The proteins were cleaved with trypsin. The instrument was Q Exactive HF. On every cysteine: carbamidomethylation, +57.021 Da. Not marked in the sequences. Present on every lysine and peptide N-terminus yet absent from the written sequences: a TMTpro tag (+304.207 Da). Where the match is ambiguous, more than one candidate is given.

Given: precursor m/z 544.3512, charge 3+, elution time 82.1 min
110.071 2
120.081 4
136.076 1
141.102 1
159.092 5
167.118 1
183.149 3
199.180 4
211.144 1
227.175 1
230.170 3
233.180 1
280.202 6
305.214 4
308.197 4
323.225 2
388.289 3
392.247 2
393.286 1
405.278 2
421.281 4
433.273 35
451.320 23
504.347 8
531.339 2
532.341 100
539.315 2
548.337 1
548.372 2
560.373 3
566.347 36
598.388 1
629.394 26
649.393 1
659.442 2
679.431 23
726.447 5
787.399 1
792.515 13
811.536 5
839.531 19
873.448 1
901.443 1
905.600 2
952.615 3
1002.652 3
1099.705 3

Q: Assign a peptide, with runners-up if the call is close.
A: QVPPILLDK (secure, 99%)

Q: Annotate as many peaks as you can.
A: 183.149 [int(PI-28)], 199.180 [int(IL-28)], 211.144 [int(PI)], 227.175 [int(IL)], 305.214 [whole tag], 308.197 [int(PPI)], 405.278 [a1], 421.281 [int(PPIL)], 433.273 [b1], 451.320 [y1], 504.347 [a2], 532.341 [b2], 548.337 [y2-18], 566.347 [y2], 629.394 [b3], 649.393 [int(PPILLD)], 679.431 [y3], 726.447 [b4], 792.515 [y4], 811.536 [a5], 839.531 [b5], 905.600 [y5], 952.615 [b6], 1002.652 [y6], 1099.705 [y7]

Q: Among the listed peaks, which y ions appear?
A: y1, y2, y3, y4, y5, y6 and y7.

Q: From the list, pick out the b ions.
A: b1, b2, b3, b4, b5 and b6.

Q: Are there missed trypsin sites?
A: No missed sites.